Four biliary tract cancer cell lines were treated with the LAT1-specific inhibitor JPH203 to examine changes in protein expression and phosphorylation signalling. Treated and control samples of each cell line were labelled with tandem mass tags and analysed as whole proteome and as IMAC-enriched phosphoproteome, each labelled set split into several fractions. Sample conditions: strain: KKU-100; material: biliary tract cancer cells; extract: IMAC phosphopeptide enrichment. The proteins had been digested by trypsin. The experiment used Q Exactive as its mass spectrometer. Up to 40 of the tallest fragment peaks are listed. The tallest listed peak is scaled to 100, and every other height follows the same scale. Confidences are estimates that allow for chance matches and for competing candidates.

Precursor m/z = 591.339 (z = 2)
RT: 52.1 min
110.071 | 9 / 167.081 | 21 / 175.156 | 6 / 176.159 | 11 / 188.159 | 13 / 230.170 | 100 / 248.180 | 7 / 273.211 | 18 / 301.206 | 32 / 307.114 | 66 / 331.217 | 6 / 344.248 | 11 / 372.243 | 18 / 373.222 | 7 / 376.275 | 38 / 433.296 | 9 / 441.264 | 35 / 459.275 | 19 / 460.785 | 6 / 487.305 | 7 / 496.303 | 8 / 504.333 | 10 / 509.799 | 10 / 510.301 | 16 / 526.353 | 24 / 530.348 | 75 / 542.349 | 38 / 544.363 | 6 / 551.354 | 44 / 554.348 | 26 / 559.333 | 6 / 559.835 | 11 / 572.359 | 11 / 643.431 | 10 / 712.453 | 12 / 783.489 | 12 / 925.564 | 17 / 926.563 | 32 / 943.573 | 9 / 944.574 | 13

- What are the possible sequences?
  [TMT6plex]-AAS[Phospho]LPGK[TMT6plex]
Chance of being right: 99%
Runners-up: n/a

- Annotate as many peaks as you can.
  376.275	y1
433.296	y2
530.348	y3
643.431	y4
301.206	b1
372.243	b2
712.453	y5-98
783.489	y6-98
441.264	b3-98
554.348	b4-98
273.211	a1
344.248	a2
542.349	precursor-98^2
230.170	cleaved tag